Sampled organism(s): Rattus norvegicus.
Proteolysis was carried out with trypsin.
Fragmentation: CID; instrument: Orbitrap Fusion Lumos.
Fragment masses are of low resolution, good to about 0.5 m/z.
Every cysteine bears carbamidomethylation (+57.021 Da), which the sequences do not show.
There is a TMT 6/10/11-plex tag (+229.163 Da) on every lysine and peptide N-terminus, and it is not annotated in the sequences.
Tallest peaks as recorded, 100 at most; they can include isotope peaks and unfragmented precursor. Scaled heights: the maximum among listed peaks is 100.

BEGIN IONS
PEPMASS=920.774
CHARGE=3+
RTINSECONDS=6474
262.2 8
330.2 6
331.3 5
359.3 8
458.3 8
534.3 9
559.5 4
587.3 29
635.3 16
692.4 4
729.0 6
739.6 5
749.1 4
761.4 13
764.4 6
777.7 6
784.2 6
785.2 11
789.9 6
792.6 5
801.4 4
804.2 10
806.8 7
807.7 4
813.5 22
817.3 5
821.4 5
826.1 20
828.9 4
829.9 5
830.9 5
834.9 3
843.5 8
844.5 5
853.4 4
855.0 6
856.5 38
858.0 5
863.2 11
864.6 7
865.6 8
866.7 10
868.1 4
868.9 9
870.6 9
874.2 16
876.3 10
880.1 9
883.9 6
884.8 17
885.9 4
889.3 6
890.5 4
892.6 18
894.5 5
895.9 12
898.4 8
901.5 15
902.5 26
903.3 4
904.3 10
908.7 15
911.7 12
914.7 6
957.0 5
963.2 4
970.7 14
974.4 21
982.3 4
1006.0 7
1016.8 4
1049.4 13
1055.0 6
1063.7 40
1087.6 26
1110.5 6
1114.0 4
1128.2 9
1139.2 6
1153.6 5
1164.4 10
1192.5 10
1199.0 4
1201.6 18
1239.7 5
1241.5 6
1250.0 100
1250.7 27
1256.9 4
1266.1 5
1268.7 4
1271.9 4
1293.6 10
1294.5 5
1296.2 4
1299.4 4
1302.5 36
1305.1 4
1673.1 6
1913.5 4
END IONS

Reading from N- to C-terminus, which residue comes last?
Arginine, symbol R.

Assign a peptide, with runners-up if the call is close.
EVEPEPAEEKDVEADEEDSR, firm, 99%

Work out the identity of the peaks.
[(262.2, "y2"), (635.3, "y5"), (821.4, "y7"), (1049.4, "y9"), (1164.4, "y10"), (761.4, "y11 2+"), (826.1, "y12 2+"), (974.4, "y15 2+"), (1087.6, "y17 2+"), (1201.6, "y19 2+"), (359.3, "b1"), (458.3, "b2"), (587.3, "b3"), (813.5, "b5"), (1110.5, "b8"), (1239.7, "b9"), (856.5, "b11 2+"), (970.7, "b13 2+"), (1006.0, "b14 2+"), (1063.7, "b15 2+"), (1128.2, "b16 2+"), (1250.0, "b18 2+"), (1293.6, "b19 2+"), (804.2, "y7-NH3"), (892.6, "b6-H2O"), (559.5, "a3"), (1192.5, "b17 2+ or y19-H2O 2+")]

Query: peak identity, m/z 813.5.
m/z 813.5 represents b5, namely the first 5 residues (EVEPE), charge 1+.

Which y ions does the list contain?
y2, y5, y7, y9, y10, y11, y12, y15, y17 and y19.

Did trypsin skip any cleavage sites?
Number missed: 1, directly after K10.

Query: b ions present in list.
b1, b2, b3, b5, b8, b9, b11, b13, b14, b15, b16, b18 and b19.